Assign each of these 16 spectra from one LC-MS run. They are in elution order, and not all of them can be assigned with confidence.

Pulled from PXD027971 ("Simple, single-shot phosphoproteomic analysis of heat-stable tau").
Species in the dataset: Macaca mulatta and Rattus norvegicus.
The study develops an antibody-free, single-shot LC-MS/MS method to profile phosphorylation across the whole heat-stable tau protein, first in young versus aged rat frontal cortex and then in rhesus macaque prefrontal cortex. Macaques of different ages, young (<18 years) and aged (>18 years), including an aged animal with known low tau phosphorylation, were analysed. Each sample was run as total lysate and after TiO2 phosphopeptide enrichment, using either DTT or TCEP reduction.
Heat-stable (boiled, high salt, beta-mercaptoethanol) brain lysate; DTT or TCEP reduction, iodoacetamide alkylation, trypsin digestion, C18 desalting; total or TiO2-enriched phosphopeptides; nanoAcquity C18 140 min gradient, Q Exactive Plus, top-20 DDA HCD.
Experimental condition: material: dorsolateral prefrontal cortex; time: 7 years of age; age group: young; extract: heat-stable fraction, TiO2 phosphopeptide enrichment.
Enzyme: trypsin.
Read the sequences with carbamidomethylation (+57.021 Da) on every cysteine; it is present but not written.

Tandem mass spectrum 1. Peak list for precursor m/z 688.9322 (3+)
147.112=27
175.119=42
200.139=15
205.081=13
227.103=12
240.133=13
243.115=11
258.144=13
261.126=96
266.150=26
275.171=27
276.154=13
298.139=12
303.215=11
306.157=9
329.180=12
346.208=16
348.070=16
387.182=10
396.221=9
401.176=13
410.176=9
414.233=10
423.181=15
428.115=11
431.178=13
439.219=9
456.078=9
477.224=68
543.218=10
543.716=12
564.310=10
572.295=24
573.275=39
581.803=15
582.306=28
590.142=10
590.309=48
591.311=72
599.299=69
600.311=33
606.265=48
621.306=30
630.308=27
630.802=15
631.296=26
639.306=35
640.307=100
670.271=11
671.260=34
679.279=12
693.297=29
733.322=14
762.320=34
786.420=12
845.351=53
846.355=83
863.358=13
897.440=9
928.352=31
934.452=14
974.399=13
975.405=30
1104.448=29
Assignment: KAENSSNDEETS[+79.9663]SEGNMR
Match probability: 0.95
PTMs: phosphorylation on S12; Stretches of unproven order: K1-A2, N4-D8, T11-S12, G15-N16
Labelled peaks: 846.355 = b8, 477.224 = y4, 606.265 = y5, 175.119 = y1, 762.320 = y7-H3PO4, 975.405 = b9, 1104.448 = b10, 693.297 = y6, 200.139 = b2, 863.358 = y8-H3PO4, 329.180 = b3, 543.716 = b10-H2O++, 306.157 = y2

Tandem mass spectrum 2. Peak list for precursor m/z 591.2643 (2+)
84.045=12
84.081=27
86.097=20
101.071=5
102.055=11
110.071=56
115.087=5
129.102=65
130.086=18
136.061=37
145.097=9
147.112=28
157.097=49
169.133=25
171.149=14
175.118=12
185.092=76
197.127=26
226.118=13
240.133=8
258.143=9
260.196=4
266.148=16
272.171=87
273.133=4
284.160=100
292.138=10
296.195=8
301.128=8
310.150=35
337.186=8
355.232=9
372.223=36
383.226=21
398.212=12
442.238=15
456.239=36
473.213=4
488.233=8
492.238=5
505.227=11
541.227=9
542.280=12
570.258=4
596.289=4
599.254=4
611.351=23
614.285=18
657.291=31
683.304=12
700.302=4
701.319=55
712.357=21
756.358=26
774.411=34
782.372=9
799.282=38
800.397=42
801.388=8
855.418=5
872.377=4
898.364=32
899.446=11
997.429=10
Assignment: SPVVSGDTS[+79.9663]PR
Match probability: 0.90
Other contenders: SPVVSGDT[+79.9663]SPR (prob. 0.10)
These differ only in where the modification sits.
PTMs: phosphorylation on S9; Stretches of unproven order: S1-P2, S5-S9
Labelled peaks, assuming the first: 284.160 = b3, 272.171 = y2, 185.092 = b2, 701.319 = y7-H3PO4, 157.097 = a2, 800.397 = y8-H3PO4, 898.364 = y8, 197.127 = internal-PV, 169.133 = internal-PV-CO, 383.226 = b4, 614.285 = y6-H3PO4, 266.148 = b3-H2O, 442.238 = y4-H3PO4, 175.118 = y1, 542.280 = parent-H3PO4++, 899.446 = y9-H3PO4, 997.429 = y9, 355.232 = a4, 296.195 = internal-PVV

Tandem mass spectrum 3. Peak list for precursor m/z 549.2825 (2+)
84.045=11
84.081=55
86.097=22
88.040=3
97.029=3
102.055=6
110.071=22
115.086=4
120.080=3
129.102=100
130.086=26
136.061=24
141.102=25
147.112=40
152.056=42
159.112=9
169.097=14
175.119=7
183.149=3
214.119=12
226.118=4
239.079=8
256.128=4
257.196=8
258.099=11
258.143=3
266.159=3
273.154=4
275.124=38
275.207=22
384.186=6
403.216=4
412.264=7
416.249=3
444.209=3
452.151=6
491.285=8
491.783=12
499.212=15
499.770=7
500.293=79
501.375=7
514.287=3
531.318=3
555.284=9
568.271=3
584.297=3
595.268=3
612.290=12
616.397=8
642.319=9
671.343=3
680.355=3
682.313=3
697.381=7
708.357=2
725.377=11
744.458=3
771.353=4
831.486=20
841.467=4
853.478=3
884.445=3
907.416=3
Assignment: S[+79.9663]VSQDLIKK
Match probability: 0.99
PTMs: phosphorylation on S1; Stretches of unproven order: S1-V2
Labelled peaks: 129.102 = y1-H2O, 500.293 = parent-H3PO4++, 84.081 = imm(K-NH3), 147.112 = y1, 130.086 = y1-NH3, 275.207 = y2, 86.097 = imm(L/I), 831.486 = y7, 499.212 = b5-H3PO4, 169.097 = b2-H3PO4, 612.290 = b6-H3PO4, 84.045 = imm(Q-NH3), 725.377 = b7-H3PO4, 616.397 = y5, 239.079 = a2, 257.196 = y2-H2O, 501.375 = y4, 384.186 = b4-H3PO4, 256.128 = b3-H3PO4, 744.458 = y6, 853.478 = b8-H3PO4, 444.209 = internal-SQDL, 416.249 = y7++, 88.040 = imm(D)

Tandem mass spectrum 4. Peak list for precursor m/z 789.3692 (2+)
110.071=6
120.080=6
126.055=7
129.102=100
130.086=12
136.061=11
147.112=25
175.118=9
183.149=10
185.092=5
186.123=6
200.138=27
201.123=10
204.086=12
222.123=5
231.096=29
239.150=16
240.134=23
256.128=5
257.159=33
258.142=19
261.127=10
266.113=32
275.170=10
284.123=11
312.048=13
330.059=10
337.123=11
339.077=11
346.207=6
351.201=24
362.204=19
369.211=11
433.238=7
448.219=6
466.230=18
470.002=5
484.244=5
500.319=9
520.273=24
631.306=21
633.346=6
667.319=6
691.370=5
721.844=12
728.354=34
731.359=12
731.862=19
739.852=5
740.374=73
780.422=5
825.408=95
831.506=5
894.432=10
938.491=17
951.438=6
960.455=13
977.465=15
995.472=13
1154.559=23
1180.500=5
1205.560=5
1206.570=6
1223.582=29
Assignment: KQS[+79.9663]SEGTFLSSAQK
Match probability: 0.80
Other contenders: KQSS[+79.9663]EGTFLSSAQK (prob. 0.05)
These differ only in where the modification sits.
Protein's organism: Macaca mulatta
Labelled peaks, assuming the first: 129.102 = y1-H2O, 740.374 = parent-H3PO4++, 257.159 = b2, 1223.582 = y12-H3PO4, 147.112 = y1, 520.273 = y5, 240.134 = b2-NH3, 1154.559 = y11, 258.142 = y2-NH3, 362.204 = internal-TFL, 938.491 = y9, 239.150 = b2-H2O, 130.086 = y1-NH3, 275.170 = y2, 433.238 = y4, 667.319 = b13-H3PO4++, 346.207 = y3, 120.080 = imm(F), 780.422 = y7

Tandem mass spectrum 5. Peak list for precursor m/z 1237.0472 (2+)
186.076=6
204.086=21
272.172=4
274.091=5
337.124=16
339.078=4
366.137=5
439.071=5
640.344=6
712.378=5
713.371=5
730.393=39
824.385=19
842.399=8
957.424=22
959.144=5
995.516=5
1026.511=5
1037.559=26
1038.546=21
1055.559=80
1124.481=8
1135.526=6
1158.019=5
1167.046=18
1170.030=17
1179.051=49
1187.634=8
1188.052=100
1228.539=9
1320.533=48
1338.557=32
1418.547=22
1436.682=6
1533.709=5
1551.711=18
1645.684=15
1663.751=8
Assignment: SLAPDRS[+79.9663]DDEHDPLDNTSRPR
Match probability: 0.65
Other contenders: S[+79.9663]LAPDRSDDEHDPLDNTSRPR (prob. 0.20)
These differ only in where the modification sits.
Protein's organism: Macaca mulatta
Labelled peaks, assuming the first: 1188.052 = parent-H3PO4++, 1055.559 = y9, 1320.533 = b12-H3PO4, 730.393 = y6, 1037.559 = y9-H2O, 1418.547 = b12, 1038.546 = y9-NH3, 824.385 = b8-H3PO4, 1551.711 = y13, 1645.684 = b15-H3PO4, 1228.539 = parent-NH3++, 1436.682 = y12, 640.344 = b6, 712.378 = y6-H2O, 1533.709 = y13-H2O, 713.371 = y6-NH3, 272.172 = y2

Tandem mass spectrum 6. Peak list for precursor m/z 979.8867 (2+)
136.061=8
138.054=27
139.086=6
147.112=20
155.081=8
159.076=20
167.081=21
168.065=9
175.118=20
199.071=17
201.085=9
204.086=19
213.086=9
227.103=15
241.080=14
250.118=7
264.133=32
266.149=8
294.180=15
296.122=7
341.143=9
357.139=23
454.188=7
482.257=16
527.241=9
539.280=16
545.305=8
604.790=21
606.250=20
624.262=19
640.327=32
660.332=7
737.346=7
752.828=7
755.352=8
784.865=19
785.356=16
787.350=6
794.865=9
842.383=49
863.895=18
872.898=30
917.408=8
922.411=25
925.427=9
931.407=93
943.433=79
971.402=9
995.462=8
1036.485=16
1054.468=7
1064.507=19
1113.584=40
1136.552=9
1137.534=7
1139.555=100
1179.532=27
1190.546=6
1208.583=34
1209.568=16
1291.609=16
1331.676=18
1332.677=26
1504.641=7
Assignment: SAES[+79.9663]PTS[+79.9663]PVTSDTGSTFK
Match probability: 0.99
PTMs: phosphorylation on S4 and phosphorylation on S7; Stretches of unproven order: S1-A2, E3-S4, P5-S7, P8-V9, S15-T16
Labelled peaks: 1139.555 = y11, 943.433 = y9, 842.383 = y8, 1208.583 = y12-H3PO4, 640.327 = y6, 357.139 = b4-H3PO4, 604.790 = y12-H3PO4++, 147.112 = y1, 159.076 = b2, 539.280 = y5, 482.257 = y4, 294.180 = y2, 925.427 = y9-H2O, 755.352 = y7, 1504.641 = y14, 737.346 = y7-H2O, 752.828 = y14++, 454.188 = b5-H3PO4

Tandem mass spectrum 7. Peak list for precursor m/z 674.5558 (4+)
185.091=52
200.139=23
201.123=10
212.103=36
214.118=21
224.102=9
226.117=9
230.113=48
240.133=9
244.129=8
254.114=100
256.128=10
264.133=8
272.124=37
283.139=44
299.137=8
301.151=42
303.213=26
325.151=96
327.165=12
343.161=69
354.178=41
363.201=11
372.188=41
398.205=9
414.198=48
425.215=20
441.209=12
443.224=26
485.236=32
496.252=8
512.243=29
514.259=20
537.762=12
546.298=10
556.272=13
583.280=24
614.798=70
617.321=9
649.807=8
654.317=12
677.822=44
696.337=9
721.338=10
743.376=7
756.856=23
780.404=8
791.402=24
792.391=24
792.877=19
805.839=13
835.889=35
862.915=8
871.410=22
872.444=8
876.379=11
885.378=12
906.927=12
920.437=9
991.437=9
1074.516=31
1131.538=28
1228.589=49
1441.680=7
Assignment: [+42.0106]-AASAAAASAAAASAASGS[+79.9663]PGPGESSAGGEKR
Match probability: 0.98
PTMs: acetylation on the N-terminus and phosphorylation on S18; Protein's organism: Macaca mulatta; Stretches of unproven order: A1-A2, S8-A9, A10-A14, A15-S18, P21-G22, S24-A26, G27-E29, K30-R31
Labelled peaks: 254.114 = b3-H2O, 325.151 = b4-H2O, 614.798 = y13++, 343.161 = b4, 185.091 = b2, 1228.589 = y13, 414.198 = b5, 230.113 = internal-ASA, 677.822 = y15-H3PO4++, 301.151 = internal-ASAA, 372.188 = internal-GGEK, 272.124 = b3, 212.103 = internal-GPG, 835.889 = y19-H3PO4++, 485.236 = b6, 1074.516 = y11, 1131.538 = y12, 303.213 = y2, 791.402 = y8, 756.856 = y17-H3PO4++, 871.410 = y20-H3PO4++, 214.118 = internal-AAA, 805.839 = y17++, 556.272 = b7, 537.762 = y11++, 906.927 = y21-H3PO4++, 546.298 = y5, 721.338 = y16-H3PO4++, 920.437 = y9, 991.437 = y22++, 244.129 = a3

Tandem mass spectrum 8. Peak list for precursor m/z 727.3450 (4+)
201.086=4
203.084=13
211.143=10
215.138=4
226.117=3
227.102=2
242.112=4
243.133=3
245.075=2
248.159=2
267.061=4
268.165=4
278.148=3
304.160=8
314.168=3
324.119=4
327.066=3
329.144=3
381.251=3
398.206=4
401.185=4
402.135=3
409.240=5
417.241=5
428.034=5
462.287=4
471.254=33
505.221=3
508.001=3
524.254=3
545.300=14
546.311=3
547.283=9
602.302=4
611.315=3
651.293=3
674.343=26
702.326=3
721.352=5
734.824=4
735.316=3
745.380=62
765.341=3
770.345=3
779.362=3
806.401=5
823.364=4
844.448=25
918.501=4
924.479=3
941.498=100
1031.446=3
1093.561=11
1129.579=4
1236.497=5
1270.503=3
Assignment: MAPTPIPTRS[+79.9663]PSDSSTASTPVAEQIER
Match probability: 0.45
Other contenders: MAPTPIPTRSPSDSS[+79.9663]TASTPVAEQIER (prob. 0.10); MAPTPIPTRSPSDS[+79.9663]STASTPVAEQIER (prob. 0.10); MAPTPIPTRSPS[+79.9663]DSSTASTPVAEQIER (prob. 0.10)
These differ only in where the modification sits.
Labelled peaks, assuming the first: 941.498 = y8, 745.380 = y6, 471.254 = y8++, 674.343 = y5, 844.448 = y7, 545.300 = y4, 203.084 = b2, 211.143 = internal-PI, 304.160 = y2, 409.240 = internal-PTPI, 417.241 = y3, 201.086 = internal-AE, 268.165 = internal-PVA, 215.138 = internal-IE-CO, 1129.579 = y10, 401.185 = b4, 924.479 = y8-NH3, 611.315 = b6, 329.144 = internal-AEQ, 243.133 = internal-IE

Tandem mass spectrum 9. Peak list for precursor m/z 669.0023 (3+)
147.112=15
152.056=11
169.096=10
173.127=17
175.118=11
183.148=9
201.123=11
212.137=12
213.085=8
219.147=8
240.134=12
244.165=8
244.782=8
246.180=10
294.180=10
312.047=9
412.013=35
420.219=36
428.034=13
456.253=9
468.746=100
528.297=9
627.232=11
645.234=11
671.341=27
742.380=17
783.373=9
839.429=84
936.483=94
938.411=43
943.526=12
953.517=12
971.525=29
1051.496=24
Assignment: RYSAS[+79.9663]PLTLPPAGSAPSPR
Match probability: 0.55
Other contenders: RYS[+79.9663]ASPLTLPPAGSAPSPR (prob. 0.35)
These differ only in where the modification sits.
Protein's organism: Macaca mulatta
Labelled peaks, assuming the first: 468.746 = y10++, 936.483 = y10, 839.429 = y9, 938.411 = b8-H2O, 420.219 = y9++, 971.525 = b9-H3PO4, 671.341 = y7, 1051.496 = b9-H2O, 742.380 = y8, 645.234 = b5, 175.118 = y1, 169.096 = internal-PA, 456.253 = y4

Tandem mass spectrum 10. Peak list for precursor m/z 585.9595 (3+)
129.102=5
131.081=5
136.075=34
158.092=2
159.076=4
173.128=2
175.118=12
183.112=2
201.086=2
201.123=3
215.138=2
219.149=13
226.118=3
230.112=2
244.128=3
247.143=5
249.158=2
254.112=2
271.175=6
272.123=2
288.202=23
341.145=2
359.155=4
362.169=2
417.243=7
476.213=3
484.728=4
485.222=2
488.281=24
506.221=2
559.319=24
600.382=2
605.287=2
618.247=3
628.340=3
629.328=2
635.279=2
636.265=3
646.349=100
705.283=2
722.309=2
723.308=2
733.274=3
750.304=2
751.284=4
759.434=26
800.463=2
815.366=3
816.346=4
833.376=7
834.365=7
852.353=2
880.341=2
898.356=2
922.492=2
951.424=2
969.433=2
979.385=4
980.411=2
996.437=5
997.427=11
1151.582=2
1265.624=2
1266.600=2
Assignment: VFDKDGNGYISAAELR as its M+1 isotope
Match probability: 0.90
PTMs: none; Stretches of unproven order: V1-F2, K4-D5, G6-G8
Labelled peaks: 646.349 = y6, 136.075 = imm(Y), 759.434 = y7, 559.319 = y5, 488.281 = y4, 288.202 = y2, 219.149 = a2, 175.118 = y1, 417.243 = y3, 833.376 = b8, 271.175 = y2-NH3, 996.437 = b9, 247.143 = b2, 131.081 = internal-SA-CO, 159.076 = internal-SA, 359.155 = internal-DKD, 816.346 = b8-NH3, 201.123 = internal-IS, 244.128 = internal-DK, 628.340 = y6-H2O, 815.366 = b8-H2O, 201.086 = internal-AE, 158.092 = y1-NH3, 173.128 = internal-IS-CO, 272.123 = internal-AAE, 605.287 = b5, 254.112 = internal-AAE-H2O, 629.328 = y6-NH3, 506.221 = internal-FDKD, 362.169 = b3, 183.112 = internal-IS-H2O, 922.492 = y8, 230.112 = internal-SAA

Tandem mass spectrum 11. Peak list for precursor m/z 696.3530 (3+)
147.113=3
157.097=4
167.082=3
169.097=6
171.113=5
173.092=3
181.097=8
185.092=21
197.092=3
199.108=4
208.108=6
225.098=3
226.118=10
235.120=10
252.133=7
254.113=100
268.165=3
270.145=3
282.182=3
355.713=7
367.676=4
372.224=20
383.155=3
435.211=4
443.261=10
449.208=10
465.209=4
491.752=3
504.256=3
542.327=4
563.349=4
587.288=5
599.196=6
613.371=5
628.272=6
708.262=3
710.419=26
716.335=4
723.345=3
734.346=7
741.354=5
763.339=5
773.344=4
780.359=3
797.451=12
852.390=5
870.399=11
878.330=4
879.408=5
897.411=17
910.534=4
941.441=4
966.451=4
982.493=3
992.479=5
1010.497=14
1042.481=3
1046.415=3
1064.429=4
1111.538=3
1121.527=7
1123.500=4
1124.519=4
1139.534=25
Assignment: LNS[+79.9663]PTDSTPALLSPAVAPQK
Match probability: 0.60
Other contenders: LNSPTDST[+79.9663]PALLSPAVAPQK (prob. 0.20); LNSPTDS[+79.9663]TPALLSPAVAPQK (prob. 0.10); LNSPT[+79.9663]DSTPALLSPAVAPQK (prob. 0.05)
These differ only in where the modification sits.
Protein's organism: Macaca mulatta
Labelled peaks, assuming the first: 710.419 = y7, 372.224 = y3, 797.451 = y8, 443.261 = y4, 355.713 = y7++, 252.133 = internal-TPA-H2O, 613.371 = y6, 542.327 = y5, 910.534 = y9, 1064.429 = b10, 878.330 = b8-H2O, 966.451 = b10-H3PO4, 268.165 = internal-PAV, 1046.415 = b10-H2O, 708.262 = b6, 282.182 = internal-PAL, 147.113 = y1, 270.145 = internal-TPA

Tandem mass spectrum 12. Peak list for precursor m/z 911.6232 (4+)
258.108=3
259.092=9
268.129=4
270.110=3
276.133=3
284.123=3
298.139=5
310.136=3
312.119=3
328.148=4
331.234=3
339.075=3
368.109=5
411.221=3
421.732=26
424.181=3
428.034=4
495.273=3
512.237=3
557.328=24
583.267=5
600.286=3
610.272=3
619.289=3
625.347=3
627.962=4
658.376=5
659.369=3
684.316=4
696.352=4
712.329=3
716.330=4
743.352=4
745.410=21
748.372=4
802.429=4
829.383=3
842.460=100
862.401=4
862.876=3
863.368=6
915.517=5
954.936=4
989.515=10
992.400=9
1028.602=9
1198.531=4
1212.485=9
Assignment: unidentified

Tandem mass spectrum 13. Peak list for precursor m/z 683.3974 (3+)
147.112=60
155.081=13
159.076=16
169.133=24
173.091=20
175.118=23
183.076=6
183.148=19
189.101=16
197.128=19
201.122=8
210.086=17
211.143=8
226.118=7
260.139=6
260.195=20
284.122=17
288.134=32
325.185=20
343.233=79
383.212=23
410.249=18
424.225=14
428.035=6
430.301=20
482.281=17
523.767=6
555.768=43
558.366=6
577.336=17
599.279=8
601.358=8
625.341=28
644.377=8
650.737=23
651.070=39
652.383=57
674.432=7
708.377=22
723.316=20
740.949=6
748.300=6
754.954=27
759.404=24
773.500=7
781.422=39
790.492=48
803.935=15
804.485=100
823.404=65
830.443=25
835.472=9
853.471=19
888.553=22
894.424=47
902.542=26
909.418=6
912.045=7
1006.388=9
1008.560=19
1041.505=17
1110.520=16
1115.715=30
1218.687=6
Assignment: RALS[+79.9663]SAGPIPIRPPIVPVK
Match probability: 0.55
Other contenders: RALSS[+79.9663]AGPIPIRPPIVPVK (prob. 0.35)
These differ only in where the modification sits.
Labelled peaks, assuming the first: 804.485 = b16-H3PO4++, 343.233 = y3, 147.112 = y1, 651.070 = parent-H3PO4+++ iso1, 1115.715 = y10, 625.341 = b7-H3PO4, 754.954 = b15-H3PO4++, 902.542 = b18-H3PO4++, 650.737 = parent-H3PO4+++, 888.553 = y8-NH3, 723.316 = b7, 853.471 = b16++, 410.249 = b4-H3PO4, 803.935 = b15++, 835.472 = b9-H3PO4, 601.358 = b12-H3PO4++, 226.118 = internal-AGP, 674.432 = internal-PIPIRP, 558.366 = y10++

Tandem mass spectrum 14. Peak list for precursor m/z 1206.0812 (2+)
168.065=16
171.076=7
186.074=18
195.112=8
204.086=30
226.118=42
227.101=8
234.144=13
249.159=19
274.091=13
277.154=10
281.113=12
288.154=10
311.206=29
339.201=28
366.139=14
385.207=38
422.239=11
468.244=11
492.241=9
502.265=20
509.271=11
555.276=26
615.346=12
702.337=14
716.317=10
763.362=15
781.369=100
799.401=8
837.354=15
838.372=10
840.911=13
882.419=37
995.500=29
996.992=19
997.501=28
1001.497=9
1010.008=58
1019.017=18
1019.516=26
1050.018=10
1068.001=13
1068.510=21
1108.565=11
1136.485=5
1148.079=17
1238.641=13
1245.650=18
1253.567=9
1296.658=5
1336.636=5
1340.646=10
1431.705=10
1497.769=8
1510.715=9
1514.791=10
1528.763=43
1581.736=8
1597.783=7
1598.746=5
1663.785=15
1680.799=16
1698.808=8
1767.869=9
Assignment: YLPGAITS[+79.9663]PGEHILTPESSFSK
Match probability: 0.98
PTMs: phosphorylation on S8; Stretches of unproven order: Y1-L2, P3-A5, T7-S8, G10-E11, H12-I13, P16-E17, S19-F20, S21-K22
Labelled peaks: 781.369 = y7, 1528.763 = y14, 226.118 = internal-PGA, 882.419 = y8, 995.500 = y9, 339.201 = internal-LPGA, 555.276 = y5, 1019.516 = y20-H3PO4++ iso1, 1068.510 = y20++ iso1, 502.265 = b5, 249.159 = a2, 1245.650 = y11, 1019.017 = y20-H3PO4++, 763.362 = y7-H2O, 234.144 = y2, 1068.001 = y20++, 615.346 = b6, 468.244 = y4, 1431.705 = y13, 277.154 = b2, 799.401 = y15-H3PO4++, 1597.783 = y15-H3PO4

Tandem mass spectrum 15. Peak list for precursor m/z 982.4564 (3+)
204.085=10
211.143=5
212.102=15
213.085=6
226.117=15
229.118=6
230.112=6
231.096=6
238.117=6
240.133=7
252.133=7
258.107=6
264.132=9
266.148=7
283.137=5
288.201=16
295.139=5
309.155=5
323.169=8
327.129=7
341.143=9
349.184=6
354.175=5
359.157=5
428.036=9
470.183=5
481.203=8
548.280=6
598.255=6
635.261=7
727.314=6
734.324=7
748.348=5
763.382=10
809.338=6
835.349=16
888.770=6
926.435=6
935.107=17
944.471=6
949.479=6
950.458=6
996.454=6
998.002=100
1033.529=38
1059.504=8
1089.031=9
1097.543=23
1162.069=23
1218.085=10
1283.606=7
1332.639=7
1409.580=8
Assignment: TT[+79.9663]PDQEQAPASGPVWERPWSVEEIR
Match probability: 0.70
Other contenders: T[+79.9663]TPDQEQAPASGPVWERPWSVEEIR (prob. 0.20)
These differ only in where the modification sits.
Labelled peaks, assuming the first: 998.002 = y17++, 1033.529 = y18++, 1162.069 = y20++, 1097.543 = y19++, 288.201 = y2, 1089.031 = y19-NH3++, 341.143 = internal-PDQ, 240.133 = internal-APA, 1283.606 = y22++, 949.479 = y16++, 470.183 = internal-PDQE

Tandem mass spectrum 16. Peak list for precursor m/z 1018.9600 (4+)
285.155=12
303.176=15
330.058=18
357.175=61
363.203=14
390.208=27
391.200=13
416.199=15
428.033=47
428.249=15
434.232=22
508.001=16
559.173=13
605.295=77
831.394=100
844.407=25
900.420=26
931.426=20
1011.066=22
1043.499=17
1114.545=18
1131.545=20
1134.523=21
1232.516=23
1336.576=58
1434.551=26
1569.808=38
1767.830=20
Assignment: IENVATSIFVTHQEPTPEGDSSWLSDSFS[+79.9663]PESQSGAR
Match probability: 0.85
PTMs: phosphorylation on S29; Stretches of unproven order: I1-N3, V4-L24, S25-S29, P30-E31, S32-Q33, G35-R37
Labelled peaks: 831.394 = y8, 605.295 = y6, 357.175 = b3, 1336.576 = y13-H3PO4, 390.208 = y4, 1434.551 = y13, 900.420 = y9-H3PO4, 1134.523 = y11-H3PO4, 303.176 = y3, 416.199 = y8++, 285.155 = internal-NVA